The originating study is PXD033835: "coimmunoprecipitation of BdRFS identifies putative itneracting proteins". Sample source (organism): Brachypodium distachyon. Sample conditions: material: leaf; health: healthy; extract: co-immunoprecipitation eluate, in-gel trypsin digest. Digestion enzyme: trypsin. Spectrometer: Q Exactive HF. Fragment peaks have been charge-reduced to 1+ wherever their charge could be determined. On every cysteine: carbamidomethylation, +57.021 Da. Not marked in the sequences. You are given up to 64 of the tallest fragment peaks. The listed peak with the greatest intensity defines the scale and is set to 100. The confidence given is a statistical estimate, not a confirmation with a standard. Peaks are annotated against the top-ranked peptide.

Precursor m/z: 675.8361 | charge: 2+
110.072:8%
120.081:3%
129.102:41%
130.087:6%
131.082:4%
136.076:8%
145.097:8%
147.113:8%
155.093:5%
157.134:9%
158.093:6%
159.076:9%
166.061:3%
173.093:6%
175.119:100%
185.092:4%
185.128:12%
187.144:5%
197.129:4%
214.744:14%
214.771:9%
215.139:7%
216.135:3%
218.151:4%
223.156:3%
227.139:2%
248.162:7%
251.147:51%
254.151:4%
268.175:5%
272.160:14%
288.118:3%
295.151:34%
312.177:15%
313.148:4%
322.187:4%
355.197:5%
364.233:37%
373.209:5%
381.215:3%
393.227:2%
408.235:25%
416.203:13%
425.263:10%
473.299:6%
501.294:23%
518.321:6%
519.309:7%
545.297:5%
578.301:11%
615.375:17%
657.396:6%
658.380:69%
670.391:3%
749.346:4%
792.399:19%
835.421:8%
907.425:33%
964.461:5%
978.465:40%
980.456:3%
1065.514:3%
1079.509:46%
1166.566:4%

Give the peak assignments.
y1 175.12
y2 322.19
y3 393.23
y5 578.30
y7 792.40
y8 907.43
y9 978.47
y10 1079.51
b2 159.08
b3 272.16
b4 373.21
y1-17 158.09
b3-18 254.15
b4-18 355.20
a2 131.08
int TAD 288.12
immonium F 120.08

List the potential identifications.
1. TGITADDVNAAFR: confident

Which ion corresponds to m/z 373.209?
m/z 373.209 is due to b4, that is, the first 4 residues (TGIT), charge 1+.

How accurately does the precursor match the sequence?
The deviation from the calculated m/z of 675.8360 is +0.1 ppm.

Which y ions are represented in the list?
y1, y2, y3, y5, y7, y8, y9 and y10.